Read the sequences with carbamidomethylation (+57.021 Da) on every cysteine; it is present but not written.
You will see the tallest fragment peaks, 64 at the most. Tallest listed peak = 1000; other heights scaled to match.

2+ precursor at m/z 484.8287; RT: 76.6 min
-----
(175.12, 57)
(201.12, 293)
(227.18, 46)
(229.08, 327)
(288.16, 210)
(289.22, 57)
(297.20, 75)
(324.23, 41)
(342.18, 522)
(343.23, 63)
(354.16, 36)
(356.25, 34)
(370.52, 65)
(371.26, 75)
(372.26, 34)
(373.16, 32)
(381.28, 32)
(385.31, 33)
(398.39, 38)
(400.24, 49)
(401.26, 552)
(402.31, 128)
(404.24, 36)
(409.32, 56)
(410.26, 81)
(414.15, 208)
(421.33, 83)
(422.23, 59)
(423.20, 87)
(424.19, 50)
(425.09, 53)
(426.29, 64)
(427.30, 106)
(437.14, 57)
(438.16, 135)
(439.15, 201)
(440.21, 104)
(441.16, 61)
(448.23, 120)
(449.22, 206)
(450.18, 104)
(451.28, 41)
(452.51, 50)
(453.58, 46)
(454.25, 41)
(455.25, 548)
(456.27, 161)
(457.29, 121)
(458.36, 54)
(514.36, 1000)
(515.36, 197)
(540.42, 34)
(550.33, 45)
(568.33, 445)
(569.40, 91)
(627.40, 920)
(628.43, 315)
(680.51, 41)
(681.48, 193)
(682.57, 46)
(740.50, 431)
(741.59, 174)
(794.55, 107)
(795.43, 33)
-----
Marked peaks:
- y1, 175.12
- y2, 288.16
- y3, 401.26
- y4, 514.36
- y5, 627.40
- y6, 740.50
- b2, 229.08
- b3, 342.18
- b4, 455.25
- b5, 568.33
- b6, 681.48
- b7, 794.55
- b3-H2O, 324.23
- b5-H2O, 550.33
- a2, 201.12
- y7 2+ or a4, 427.30
- y3 13C, 402.31
- b4 13C, 456.27
- y4 13C, 515.36
- b5 13C, 569.40
- y5 13C, 628.43
- b6 13C, 682.57
- y6 13C, 741.59
- b7 13C, 795.43
Top hit: DLLLLILR
Posterior probability: 0.90
Other contenders: DLLLIILR 0.10
Chemical formula: C46H85N11O11
Error: -0.2 ppm
Explained intensity: 71%
Measured neutral mass: 967.643 Da
Order not shown by the fragments: D1-L2

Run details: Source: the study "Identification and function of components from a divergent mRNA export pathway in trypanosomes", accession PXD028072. The sample analysed here came from Trypanosoma cruzi Dm28c. Sample conditions: strain: Dm28c; genotype: wild type. The peptides come from proteins digested with trypsin. Recorded on LTQ Orbitrap XL ETD. MS2 resolution: low (0.5 m/z tolerance).